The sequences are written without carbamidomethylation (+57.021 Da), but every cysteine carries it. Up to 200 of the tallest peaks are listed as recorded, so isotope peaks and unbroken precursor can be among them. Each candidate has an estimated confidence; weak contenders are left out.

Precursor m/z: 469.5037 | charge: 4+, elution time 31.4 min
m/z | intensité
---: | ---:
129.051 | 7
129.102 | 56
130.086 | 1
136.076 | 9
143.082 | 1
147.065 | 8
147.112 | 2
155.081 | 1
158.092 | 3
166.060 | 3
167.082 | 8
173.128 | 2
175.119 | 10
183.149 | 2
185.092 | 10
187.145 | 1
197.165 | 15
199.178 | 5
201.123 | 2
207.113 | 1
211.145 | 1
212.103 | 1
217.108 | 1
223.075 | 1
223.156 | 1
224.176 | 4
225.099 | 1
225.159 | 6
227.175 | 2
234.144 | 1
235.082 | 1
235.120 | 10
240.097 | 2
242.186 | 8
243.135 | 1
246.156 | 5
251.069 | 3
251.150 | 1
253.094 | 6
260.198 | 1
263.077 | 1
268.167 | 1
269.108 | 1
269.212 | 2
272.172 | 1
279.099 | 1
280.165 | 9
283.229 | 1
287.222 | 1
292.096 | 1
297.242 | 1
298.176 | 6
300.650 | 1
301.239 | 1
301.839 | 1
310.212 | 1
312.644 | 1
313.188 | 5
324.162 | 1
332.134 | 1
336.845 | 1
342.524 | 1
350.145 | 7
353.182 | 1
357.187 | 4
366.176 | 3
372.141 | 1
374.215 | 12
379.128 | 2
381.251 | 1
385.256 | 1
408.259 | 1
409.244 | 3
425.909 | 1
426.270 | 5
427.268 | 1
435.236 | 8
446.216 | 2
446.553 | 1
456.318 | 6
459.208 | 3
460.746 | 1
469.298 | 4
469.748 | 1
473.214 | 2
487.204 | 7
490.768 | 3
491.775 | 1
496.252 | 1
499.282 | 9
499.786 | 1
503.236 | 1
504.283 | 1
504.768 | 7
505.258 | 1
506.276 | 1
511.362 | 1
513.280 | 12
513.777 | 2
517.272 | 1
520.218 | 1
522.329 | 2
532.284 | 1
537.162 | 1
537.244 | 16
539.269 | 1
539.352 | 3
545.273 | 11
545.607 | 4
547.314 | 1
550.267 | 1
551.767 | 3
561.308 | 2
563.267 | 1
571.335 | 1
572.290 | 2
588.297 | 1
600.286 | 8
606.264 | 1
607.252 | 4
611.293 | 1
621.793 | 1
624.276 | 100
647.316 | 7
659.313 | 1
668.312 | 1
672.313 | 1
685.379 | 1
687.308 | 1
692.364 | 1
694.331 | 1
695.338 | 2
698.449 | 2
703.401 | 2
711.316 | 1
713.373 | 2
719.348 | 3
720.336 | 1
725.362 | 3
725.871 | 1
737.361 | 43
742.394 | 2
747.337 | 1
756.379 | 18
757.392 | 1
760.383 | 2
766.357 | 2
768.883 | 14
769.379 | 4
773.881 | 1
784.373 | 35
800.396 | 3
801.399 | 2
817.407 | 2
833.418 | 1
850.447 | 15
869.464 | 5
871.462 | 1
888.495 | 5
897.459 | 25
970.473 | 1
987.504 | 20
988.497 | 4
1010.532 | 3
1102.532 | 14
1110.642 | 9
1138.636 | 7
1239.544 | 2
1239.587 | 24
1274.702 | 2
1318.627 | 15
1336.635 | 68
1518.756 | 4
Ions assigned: 158.09 -> y1-NH3 | 167.08 -> internal PS-H2O | 173.13 -> internal SL-CO | 175.12 -> y1 | 183.15 -> internal LP-CO | 185.09 -> internal PS | 201.12 -> internal SL | 211.15 -> internal LP | 223.08 -> internal SM[Dioxidation]-CO | 223.16 -> internal HL-CO | 224.18 -> b2-H2O | 225.10 -> internal HD-CO | 225.16 -> b2-NH3 | 227.18 -> internal LL | 235.12 -> internal PH | 242.19 -> b2 | 246.16 -> y2 | 251.07 -> internal SM[Dioxidation] | 251.15 -> internal HL | 253.09 -> internal HD | 280.17 -> internal LPS-H2O | 292.10 -> internal M[Dioxidation]Q | 298.18 -> internal LPS | 312.64 -> y5^2 | 342.52 -> b9^3 | 350.15 -> internal PHD | 357.19 -> y3-NH3 | 366.18 -> internal DHL | 374.22 -> y3 | 379.13 -> internal SM[Dioxidation]Q | 408.26 -> b4-H2O | 409.24 -> b4-NH3 | 426.27 -> b4 | 435.24 -> internal SLPH | 446.22 -> y11^3 | 446.55 -> y11^3 isotope | 487.20 -> internal PHDH | 503.24 -> internal HDHL | 504.77 -> b9-NH3^2 | 511.36 -> a5 | 513.28 -> b9^2 | 513.78 -> b9^2 isotope | 520.22 -> y4-NH3 | 522.33 -> b5-NH3 | 532.28 -> internal PSLPH | 537.24 -> y4 | 539.35 -> b5 | 545.27 -> y14^3 | 545.61 -> y14^3 isotope | 551.77 -> y9^2 | 561.31 -> b10-NH3^2 | 600.29 -> internal PHDHL | 606.26 -> y5-H2O | 607.25 -> y5-NH3 | 611.29 -> y10-H2O^2 | 624.28 -> y5 | 647.32 -> internal PSLPHD | 713.37 -> internal PHDHLL | 719.35 -> y6-H2O | 720.34 -> y6-NH3 | 725.36 -> y12^2 | 737.36 -> y6 | 742.39 -> b13-H2O^2 | 768.88 -> y13^2 | 769.38 -> y13^2 isotope | 817.41 -> y14^2 | 833.42 -> y7-NH3 | 850.45 -> y7 | 871.46 -> b8-NH3 | 888.50 -> b8 | 970.47 -> y8-NH3 | 987.50 -> y8 | 1102.53 -> y9 | 1110.64 -> a10 | 1138.64 -> b10 | 1239.59 -> y10 | 1318.63 -> y11-H2O | 1336.64 -> y11 | 1518.76 -> y13-H2O
ID: KLPSLPHDHLLSM[Dioxidation]QAR
Conf.: highly likely, 90%
PTMs: dioxidation on M13; Matched intensity: 66%; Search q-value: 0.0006; Organism: Sordaria macrospora; Precursor neutral mass: 1873.986 Da; Order not fixed by the main ion series: K1-L2

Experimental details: The sample is from Sordaria macrospora. The sample: strain: R19027 (wild type); genotype: wild type; genome: PRJNA391581; material: mycelium; time: 7 days; medium: BMM liquid medium; method: trypsin digestion, pH 8. Digestion of the proteins employed trypsin.